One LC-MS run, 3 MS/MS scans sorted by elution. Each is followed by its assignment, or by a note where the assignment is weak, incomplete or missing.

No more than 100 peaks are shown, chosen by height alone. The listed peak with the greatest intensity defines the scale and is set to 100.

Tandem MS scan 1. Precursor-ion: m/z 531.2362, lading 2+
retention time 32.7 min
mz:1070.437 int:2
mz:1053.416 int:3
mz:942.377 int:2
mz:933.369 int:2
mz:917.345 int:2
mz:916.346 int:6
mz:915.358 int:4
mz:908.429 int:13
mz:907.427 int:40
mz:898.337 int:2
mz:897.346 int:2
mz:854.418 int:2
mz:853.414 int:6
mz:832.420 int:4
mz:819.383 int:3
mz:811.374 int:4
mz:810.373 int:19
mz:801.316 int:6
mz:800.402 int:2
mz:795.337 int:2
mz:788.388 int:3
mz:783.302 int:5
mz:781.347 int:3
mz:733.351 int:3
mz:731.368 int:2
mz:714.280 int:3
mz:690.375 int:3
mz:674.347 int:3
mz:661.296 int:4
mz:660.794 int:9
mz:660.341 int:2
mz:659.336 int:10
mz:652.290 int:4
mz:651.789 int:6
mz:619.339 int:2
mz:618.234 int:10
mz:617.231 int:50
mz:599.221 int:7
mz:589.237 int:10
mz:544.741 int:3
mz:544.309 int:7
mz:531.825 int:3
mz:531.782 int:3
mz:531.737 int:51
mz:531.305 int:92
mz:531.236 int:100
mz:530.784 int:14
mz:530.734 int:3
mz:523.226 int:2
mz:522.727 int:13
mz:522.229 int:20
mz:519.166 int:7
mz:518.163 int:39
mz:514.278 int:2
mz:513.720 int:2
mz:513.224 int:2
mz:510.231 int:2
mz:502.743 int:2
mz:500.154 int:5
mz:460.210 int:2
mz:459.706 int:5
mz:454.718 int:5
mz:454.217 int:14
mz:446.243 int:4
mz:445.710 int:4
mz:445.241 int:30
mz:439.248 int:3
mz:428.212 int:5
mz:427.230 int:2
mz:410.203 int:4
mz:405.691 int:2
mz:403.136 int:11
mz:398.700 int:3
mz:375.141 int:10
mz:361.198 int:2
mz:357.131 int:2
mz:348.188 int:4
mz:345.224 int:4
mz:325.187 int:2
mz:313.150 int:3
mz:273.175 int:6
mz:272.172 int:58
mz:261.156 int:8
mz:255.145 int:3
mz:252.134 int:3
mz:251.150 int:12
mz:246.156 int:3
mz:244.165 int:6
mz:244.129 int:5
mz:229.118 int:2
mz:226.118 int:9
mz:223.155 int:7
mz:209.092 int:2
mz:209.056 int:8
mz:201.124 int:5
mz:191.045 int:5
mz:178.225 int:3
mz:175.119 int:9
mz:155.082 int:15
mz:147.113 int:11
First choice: EGGHDVPSNK plus a sodium ion in place of a proton (+21.982 Da), site not determined
Estimated confidence: 90%
Annotation: y1 (147.113), b2-H2O (191.045), b2 (209.056), y2-NH3 (244.129), y2 (261.156), y3 (348.188), a4 (375.141), y7^2 (398.700), b4 (403.136), y4-H2O (427.230), y4-NH3 (428.212), y4 (445.241), y4 M+1 (446.243), b5-H2O (500.154), b5 (518.163), b5 M+1 (519.166), precursor-H2O^2 (522.229), precursor-H2O^2 M+1 (522.727), precursor-H2O^2 M+2 (523.226), precursor^2 (531.236), precursor^2 M+1 (531.737), y5 (544.309), a6 (589.237), b6-H2O (599.221), b6 (617.231), b6 M+1 (618.234), y6 (659.336), y6 M+1 (660.341), b7 (714.280), b8-H2O (783.302), b8 (801.316), y8 (853.414), y8 M+1 (854.418), b9-H2O (897.346), b9-NH3 (898.337), b9 (915.358)

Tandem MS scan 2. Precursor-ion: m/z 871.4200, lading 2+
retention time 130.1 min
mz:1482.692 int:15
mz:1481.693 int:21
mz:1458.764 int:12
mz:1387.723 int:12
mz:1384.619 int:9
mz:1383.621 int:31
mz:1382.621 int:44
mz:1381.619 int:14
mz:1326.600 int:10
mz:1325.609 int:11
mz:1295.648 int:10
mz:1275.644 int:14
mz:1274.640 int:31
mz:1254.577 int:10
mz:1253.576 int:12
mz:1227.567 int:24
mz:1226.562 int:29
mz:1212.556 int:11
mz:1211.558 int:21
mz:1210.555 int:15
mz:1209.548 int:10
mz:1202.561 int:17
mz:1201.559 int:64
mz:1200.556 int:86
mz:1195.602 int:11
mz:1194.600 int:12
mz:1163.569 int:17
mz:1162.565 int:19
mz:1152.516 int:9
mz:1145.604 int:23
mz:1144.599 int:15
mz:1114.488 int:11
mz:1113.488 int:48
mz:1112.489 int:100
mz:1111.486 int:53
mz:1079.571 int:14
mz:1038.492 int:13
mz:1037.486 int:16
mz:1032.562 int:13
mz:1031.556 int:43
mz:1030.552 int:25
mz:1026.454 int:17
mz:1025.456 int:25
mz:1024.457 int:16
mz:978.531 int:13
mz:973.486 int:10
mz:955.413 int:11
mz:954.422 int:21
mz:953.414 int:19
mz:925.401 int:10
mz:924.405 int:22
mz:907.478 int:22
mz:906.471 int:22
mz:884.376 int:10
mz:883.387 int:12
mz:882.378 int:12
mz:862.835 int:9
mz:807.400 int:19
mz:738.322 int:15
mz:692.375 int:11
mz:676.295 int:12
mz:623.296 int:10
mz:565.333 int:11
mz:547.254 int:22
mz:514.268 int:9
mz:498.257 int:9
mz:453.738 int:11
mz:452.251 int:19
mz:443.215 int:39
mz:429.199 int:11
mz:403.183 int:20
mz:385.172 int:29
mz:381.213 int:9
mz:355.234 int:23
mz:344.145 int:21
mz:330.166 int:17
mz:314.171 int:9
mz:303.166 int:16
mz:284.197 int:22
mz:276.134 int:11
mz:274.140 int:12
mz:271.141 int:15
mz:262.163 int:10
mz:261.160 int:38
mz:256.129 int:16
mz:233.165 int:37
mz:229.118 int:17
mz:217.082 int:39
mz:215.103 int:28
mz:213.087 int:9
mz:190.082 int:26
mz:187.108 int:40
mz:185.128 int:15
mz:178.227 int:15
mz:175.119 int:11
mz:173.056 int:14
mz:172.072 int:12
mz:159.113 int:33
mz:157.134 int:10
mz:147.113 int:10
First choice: IFVGN(deam)VSAAC(mmts)TSQELR
Estimated confidence: 65%
Next best: IFVGNVSAAC(mmts)TSQELR picked at isotope +1 (25%)
A deamidated peptide is hard to tell from a heavier isotope of the unmodified one.
Annotation (first sequence): y1 (175.119), a2 (233.165), b2 (261.160), b2 M+1 (262.163), b5-H2O (514.268), y7 (882.378), y7 M+1 (883.387), y8 (953.414), y8 M+1 (954.422), y9 (1024.457), y10 (1111.486), y11 (1210.555), y11 M+1 (1211.558), y11 M+2 (1212.556), y13 (1382.621), y13 M+1 (1383.621), y13 M+2 (1384.619), y14 (1481.693), y14 M+1 (1482.692)

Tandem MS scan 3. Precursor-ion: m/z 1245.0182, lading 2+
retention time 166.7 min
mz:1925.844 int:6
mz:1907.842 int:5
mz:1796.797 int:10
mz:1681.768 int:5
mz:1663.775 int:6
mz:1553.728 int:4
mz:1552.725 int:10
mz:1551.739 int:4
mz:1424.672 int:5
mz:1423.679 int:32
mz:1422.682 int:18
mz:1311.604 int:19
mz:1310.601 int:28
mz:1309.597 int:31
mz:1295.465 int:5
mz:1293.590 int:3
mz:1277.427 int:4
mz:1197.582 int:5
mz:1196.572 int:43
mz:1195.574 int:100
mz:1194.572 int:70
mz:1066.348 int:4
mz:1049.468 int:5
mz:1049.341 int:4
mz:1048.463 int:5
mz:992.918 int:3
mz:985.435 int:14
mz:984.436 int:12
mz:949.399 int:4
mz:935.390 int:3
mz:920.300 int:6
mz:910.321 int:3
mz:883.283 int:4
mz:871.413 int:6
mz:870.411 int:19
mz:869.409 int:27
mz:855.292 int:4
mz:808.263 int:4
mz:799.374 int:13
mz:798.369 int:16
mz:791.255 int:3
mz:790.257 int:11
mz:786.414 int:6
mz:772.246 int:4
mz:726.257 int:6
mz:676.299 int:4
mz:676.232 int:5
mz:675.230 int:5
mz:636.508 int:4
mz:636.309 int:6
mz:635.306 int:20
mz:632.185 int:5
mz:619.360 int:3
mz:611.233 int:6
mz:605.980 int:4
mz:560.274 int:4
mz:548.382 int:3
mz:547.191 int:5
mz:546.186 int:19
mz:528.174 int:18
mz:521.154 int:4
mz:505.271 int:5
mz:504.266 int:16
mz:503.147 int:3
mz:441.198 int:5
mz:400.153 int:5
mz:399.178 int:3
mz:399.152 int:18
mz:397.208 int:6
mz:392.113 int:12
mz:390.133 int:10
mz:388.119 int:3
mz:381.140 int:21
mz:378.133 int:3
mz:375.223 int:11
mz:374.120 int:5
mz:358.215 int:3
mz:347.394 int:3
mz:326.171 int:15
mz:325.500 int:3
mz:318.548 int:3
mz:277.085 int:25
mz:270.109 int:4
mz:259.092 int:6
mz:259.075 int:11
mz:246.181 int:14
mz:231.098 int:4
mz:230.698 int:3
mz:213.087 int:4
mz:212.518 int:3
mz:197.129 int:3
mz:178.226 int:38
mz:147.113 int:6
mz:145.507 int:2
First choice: EGTEM(ox)EDEELDPLDAYMEEVK picked at isotope +1
Estimated confidence: 98%
Mods: oxidation on M5 | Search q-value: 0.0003
Annotation: y1 (147.113), y2 (246.181), b3-H2O (270.109), int(LDP) (326.171), int(EDE) (374.120), y3 (375.223), int(TEM(ox)) (378.133), int(MEE) (390.133), int(M(ox)ED) (392.113), int(PLDA) (397.208), b4-H2O (399.152), b4-H2O M+1 (400.153), int(DPLD) (441.198), y4 (504.266), y4 M+1 (505.271), int(EM(ox)ED) (521.154), b5-H2O (546.186), b5-H2O M+1 (547.191), int(PLDAY) (560.274), y5 (635.306), y5 M+1 (636.309), b6-H2O (675.230), b6-H2O M+1 (676.232), b7-H2O (790.257), b7-H2O M+1 (791.255), y6 (798.369), y6 M+1 (799.374), b7 (808.263), y7 (869.409), y7 M+1 (870.411), y7 M+2 (871.413), y8 (984.436), y8 M+1 (985.435), b9 (1066.348), y10 (1194.572), y10 M+1 (1195.574), y10 M+2 (1196.572), y10 M+3 (1197.582), y11 (1309.597), y11 M+1 (1310.601), y11 M+2 (1311.604), y12 (1422.682), y12 M+1 (1423.679), y12 M+2 (1424.672)

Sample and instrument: The sample material stems from Mus musculus. The study asks how Fgf/Erk signalling inhibition in mouse trophoblast stem cells turns the repressor Erf into a partner of the NCoR1/2 co-repressor complex to drive differentiation. Flag-tagged Erf or Tbl1x was pulled down from nuclear extracts of PD0325901-treated cells and interactors were identified by mass spectrometry. These two runs are Tbl1x-3xFlag pull-downs after PD treatment. Sample details: strain: TSGFP trophoblast stem cell line; material: trophoblast stem cells; genotype: Tbl1x-3xFlag overexpression; treatment: PD0325901; dose: 3 µM; extract: anti-FLAG co-immunoprecipitation of nuclear extract, on-bead digest; method: Orbitrap Fusion Lumos. Digestion protease: trypsin. Peptides were fragmented with HCD.